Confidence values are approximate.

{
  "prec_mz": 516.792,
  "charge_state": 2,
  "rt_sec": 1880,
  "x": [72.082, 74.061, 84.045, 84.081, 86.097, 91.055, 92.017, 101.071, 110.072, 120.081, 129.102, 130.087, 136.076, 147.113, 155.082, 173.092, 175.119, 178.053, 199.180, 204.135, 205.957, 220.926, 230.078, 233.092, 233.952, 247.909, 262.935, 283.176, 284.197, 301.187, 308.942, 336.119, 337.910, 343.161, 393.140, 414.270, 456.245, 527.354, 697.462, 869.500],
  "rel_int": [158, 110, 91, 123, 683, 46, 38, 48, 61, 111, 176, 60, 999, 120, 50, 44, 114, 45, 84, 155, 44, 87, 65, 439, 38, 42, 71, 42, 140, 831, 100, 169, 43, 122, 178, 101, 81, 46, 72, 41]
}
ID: [Carbamidomethyl]-YDGIILPGK
Posterior probability: 0.60
Lower-ranked matches: YD[Carbamidomethyl]GIILPGK - 0.30
The doubt is over which residue is modified.
Ions assigned under the best match:
K-NH3 immonium	84.081
L/I immonium	86.097
y1-H2O	129.102
y1-NH3	130.087
Y immonium	136.076
y1	147.113
int. PG	155.082
y2	204.135
y3-H2O	283.176
int. GII	284.197
y3	301.187
b2	336.119
b3	393.140
y4	414.270
y5	527.354
y7	697.462

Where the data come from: Sample from Homo sapiens. Conditions of this sample: strain: HEK293T; material: cells; treatment: paclitaxel (mitotic arrest); time: mitosis; medium: DMEM with 10% fetal bovine serum; extract: anti-FLAG immunoprecipitation, in-gel digest. The peptides come from proteins digested with trypsin. Peptides were fragmented with HCD and the spectra were recorded on Q Exactive HF.